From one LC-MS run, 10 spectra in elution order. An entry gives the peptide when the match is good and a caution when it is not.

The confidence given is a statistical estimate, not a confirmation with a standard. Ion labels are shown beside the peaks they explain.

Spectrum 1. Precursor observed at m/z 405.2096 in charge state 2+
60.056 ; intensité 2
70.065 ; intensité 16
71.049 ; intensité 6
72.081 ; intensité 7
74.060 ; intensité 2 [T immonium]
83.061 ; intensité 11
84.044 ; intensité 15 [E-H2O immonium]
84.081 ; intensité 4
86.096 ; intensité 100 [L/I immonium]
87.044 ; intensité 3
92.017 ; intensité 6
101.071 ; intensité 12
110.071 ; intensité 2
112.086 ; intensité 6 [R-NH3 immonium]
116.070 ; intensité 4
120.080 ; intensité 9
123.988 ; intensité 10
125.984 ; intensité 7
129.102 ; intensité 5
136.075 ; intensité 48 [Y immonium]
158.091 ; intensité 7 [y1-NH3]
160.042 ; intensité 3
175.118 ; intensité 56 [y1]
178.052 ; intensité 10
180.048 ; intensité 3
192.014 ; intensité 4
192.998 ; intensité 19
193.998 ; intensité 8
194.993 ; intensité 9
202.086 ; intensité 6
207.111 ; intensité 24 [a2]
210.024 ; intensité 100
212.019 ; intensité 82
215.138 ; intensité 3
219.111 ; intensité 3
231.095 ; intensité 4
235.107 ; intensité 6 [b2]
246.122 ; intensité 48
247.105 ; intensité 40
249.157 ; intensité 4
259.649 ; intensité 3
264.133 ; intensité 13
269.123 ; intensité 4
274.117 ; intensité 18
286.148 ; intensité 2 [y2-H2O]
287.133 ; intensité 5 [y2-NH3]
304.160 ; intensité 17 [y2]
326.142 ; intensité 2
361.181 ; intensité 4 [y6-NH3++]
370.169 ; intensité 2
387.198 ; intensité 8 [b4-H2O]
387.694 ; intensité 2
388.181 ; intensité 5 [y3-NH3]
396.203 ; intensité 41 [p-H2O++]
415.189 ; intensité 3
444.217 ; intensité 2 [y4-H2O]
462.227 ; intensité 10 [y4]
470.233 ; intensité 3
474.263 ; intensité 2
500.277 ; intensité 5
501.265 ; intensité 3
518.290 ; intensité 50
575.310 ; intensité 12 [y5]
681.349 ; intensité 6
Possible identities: {"AYLGTER": "55%"}

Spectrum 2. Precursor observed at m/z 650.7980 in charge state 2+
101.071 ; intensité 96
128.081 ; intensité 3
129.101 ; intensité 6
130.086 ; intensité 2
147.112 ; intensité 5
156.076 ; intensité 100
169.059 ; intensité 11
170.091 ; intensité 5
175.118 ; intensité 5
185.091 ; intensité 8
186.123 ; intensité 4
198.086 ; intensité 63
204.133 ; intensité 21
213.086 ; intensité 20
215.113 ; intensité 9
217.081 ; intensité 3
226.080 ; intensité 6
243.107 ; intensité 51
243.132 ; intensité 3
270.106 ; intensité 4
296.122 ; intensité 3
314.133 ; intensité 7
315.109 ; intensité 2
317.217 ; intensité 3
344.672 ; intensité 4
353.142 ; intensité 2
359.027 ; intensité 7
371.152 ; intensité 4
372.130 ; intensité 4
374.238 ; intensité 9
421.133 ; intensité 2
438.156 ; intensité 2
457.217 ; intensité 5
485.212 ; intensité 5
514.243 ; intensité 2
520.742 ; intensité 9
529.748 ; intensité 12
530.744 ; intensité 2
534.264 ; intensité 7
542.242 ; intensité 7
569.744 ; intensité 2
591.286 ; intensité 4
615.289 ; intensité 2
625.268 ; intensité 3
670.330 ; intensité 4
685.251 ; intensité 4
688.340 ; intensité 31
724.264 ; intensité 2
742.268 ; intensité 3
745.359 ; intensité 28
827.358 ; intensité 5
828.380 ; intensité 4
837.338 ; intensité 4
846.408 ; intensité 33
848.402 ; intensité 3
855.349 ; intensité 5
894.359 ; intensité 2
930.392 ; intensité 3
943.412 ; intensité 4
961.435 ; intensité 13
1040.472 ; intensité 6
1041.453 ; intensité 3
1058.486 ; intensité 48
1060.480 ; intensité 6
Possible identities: not identified

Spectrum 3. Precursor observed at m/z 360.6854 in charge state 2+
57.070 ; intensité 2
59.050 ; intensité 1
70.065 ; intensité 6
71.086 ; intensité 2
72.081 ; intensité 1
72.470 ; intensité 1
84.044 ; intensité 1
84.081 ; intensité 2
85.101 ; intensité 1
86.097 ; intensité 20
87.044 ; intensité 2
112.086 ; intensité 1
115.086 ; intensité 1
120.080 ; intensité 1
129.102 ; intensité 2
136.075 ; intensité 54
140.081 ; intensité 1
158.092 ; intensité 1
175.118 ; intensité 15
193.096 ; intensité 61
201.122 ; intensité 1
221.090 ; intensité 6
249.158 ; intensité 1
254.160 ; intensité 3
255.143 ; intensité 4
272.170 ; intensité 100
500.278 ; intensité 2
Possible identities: no confident match

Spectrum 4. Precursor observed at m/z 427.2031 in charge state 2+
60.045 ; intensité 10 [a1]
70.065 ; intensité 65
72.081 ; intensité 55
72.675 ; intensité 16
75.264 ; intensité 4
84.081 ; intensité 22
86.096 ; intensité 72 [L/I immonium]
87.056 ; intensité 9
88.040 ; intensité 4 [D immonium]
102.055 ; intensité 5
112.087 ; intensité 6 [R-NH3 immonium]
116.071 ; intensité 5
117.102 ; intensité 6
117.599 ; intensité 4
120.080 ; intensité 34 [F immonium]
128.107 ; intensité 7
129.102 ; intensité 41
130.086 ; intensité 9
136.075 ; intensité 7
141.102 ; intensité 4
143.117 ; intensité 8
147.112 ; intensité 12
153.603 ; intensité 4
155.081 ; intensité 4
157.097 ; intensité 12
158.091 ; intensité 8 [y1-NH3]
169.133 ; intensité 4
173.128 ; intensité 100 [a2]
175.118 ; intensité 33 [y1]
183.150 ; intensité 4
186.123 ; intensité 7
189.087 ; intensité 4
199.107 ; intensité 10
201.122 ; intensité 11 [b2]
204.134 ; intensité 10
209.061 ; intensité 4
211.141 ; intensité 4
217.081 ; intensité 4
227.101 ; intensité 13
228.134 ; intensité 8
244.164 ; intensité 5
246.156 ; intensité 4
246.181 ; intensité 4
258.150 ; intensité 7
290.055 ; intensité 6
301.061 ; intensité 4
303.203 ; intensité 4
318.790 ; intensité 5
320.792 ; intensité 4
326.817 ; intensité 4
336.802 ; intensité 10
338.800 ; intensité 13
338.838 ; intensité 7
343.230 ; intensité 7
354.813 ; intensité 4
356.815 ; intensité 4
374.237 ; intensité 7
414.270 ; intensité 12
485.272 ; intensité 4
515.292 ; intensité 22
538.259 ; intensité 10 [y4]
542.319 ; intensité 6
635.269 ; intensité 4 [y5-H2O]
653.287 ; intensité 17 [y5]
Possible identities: {"SIDTFDR": "25%"}

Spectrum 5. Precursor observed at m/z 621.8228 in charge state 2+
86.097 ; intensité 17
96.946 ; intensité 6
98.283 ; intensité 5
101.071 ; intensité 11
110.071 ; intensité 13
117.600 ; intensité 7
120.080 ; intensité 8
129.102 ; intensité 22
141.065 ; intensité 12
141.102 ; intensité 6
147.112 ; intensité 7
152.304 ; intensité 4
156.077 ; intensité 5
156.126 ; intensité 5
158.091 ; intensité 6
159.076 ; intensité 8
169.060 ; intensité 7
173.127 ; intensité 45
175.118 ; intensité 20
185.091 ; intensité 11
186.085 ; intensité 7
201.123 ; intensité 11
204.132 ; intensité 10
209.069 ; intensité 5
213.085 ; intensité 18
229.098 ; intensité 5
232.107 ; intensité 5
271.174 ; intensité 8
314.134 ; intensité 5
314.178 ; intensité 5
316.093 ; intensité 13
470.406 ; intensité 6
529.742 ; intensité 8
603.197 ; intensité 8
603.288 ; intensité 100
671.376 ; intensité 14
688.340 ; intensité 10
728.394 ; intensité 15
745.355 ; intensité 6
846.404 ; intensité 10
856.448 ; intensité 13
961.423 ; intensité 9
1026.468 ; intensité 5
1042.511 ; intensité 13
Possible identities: no reliable match

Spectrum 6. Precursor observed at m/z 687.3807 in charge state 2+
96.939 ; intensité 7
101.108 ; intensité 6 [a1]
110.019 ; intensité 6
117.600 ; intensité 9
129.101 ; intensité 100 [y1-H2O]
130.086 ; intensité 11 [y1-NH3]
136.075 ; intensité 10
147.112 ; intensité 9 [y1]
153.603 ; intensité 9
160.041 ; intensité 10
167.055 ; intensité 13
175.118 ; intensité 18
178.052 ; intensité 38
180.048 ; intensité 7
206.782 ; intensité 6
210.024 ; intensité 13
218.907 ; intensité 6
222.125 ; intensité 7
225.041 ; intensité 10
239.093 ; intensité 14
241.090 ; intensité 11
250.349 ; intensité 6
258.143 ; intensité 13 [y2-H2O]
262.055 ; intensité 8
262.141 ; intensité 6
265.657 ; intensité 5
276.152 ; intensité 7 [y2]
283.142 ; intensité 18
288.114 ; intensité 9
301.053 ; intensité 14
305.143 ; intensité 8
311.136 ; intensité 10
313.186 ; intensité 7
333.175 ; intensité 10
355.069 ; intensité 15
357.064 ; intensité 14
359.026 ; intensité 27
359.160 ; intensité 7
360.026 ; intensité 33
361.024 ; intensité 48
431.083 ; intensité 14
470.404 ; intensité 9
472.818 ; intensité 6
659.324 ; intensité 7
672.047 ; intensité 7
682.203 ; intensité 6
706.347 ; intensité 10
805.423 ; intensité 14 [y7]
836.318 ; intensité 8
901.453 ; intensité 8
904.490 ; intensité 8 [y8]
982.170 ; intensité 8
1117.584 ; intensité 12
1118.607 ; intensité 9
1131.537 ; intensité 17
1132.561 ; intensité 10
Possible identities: {"KQNVVVTSLEEK": "75%"}

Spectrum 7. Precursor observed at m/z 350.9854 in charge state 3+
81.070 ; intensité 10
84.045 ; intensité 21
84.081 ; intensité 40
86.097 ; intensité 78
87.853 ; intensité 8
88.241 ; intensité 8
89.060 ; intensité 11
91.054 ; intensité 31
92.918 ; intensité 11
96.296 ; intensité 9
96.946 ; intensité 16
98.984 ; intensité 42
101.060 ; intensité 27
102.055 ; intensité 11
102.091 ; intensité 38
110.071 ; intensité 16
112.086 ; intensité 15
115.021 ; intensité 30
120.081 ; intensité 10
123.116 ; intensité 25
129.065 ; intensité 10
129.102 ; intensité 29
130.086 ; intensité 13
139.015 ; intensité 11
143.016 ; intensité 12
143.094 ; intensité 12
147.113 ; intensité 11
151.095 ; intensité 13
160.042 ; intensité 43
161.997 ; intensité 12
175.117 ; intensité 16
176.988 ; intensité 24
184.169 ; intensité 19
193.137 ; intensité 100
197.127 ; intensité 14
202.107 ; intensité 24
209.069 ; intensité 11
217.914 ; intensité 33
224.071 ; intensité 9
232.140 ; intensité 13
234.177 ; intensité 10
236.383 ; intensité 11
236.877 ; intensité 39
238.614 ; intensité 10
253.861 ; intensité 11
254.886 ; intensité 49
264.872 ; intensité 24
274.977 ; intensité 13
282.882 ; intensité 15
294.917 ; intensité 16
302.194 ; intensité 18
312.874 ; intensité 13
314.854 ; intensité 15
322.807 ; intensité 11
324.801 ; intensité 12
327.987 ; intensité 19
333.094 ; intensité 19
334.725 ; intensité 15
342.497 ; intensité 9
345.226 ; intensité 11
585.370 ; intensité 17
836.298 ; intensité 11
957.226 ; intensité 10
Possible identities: unknown

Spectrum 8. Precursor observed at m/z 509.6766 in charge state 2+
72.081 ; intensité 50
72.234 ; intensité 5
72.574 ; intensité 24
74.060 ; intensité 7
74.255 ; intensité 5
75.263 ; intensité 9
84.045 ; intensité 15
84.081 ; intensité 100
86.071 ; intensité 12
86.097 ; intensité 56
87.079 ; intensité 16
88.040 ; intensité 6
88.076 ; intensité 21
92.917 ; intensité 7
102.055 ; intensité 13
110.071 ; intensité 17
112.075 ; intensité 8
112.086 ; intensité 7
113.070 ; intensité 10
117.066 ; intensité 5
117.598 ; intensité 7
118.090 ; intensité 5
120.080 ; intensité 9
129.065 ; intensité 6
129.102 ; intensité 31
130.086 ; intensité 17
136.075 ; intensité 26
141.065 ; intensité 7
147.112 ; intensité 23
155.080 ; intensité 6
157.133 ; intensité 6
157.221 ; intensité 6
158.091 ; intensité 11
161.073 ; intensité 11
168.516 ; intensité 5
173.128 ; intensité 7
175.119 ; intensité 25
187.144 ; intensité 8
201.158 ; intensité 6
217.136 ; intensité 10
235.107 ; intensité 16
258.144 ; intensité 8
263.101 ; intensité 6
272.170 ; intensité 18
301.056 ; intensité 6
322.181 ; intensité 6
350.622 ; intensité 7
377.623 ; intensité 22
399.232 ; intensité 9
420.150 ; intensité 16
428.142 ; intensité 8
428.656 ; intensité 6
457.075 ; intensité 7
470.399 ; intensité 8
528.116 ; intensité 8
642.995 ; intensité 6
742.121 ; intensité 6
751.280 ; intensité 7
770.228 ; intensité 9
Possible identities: none found

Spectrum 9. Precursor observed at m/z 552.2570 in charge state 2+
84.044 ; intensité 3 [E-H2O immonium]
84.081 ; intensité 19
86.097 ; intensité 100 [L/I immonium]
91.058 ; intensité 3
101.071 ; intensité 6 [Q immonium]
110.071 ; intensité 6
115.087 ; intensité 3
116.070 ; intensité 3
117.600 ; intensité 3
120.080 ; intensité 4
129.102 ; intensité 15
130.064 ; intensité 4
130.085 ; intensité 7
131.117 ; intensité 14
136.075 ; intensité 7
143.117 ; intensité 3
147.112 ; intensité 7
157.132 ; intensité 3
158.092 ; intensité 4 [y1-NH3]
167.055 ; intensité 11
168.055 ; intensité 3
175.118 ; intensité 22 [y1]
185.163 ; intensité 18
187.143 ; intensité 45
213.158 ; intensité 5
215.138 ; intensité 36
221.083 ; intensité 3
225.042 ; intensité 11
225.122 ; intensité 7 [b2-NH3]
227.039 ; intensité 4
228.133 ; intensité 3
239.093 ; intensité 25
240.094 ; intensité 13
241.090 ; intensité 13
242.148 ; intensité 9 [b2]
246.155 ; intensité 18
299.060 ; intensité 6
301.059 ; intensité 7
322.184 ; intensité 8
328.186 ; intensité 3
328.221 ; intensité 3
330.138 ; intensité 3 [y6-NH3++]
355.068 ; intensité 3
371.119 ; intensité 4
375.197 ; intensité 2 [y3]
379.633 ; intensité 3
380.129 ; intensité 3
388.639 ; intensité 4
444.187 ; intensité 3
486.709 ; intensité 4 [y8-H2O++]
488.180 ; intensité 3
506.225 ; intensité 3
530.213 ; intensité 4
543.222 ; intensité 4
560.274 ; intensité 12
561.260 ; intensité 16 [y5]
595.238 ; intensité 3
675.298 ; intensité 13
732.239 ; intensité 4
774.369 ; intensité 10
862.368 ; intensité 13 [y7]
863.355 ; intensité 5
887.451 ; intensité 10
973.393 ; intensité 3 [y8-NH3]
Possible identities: {"IQWDGEAER": "50%"}
Further peaks fit a co-eluting peptide: TLIVDAQDAR/2 at m/z 551.30, with b2 215.138, y2 246.155, b3 328.221, y5 560.274, y6 675.298, y7 774.369, y8 887.451

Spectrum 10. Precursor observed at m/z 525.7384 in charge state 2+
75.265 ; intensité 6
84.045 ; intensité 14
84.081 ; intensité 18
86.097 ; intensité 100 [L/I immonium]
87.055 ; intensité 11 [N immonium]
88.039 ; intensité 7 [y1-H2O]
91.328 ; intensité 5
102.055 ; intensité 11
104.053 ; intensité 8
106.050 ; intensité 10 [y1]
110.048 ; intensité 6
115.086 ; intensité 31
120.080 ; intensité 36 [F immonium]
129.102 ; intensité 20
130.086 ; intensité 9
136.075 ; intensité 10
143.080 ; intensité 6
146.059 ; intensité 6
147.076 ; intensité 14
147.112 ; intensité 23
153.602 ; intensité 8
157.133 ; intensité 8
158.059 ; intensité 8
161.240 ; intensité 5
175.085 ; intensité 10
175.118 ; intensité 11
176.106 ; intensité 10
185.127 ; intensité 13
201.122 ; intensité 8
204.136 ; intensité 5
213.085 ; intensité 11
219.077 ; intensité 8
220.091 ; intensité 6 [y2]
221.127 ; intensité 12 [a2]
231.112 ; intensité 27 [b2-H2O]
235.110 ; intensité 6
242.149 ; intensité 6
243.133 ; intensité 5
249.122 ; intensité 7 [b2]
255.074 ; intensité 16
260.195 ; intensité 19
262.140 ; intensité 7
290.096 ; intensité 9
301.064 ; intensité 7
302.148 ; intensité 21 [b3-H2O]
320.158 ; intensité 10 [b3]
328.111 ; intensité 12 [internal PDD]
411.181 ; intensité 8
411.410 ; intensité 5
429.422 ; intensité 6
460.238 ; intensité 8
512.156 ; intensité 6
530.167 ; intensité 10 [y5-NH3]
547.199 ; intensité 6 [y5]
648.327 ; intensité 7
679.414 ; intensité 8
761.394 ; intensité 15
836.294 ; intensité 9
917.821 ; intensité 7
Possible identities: {"FTAIAPDDNS": "75%"}

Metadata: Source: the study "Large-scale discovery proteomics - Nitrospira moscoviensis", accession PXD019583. The sample was prepared from Nitrospira moscoviensis. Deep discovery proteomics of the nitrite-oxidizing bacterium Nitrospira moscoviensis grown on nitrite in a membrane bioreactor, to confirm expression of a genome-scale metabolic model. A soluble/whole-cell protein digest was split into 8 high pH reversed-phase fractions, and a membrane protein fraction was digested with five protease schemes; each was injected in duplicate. Sample details: run type: fraction series; strain: M-1; genome: NZ_CP011801.1; material: cells; medium: NOB mineral salts medium with nitrite; setting: membrane bioreactor, steady state; extract: soluble protein fraction, high pH reversed-phase fractionated; fraction: high pH fraction 2. The proteins underwent trypsin digestion. The data come from Q Exactive.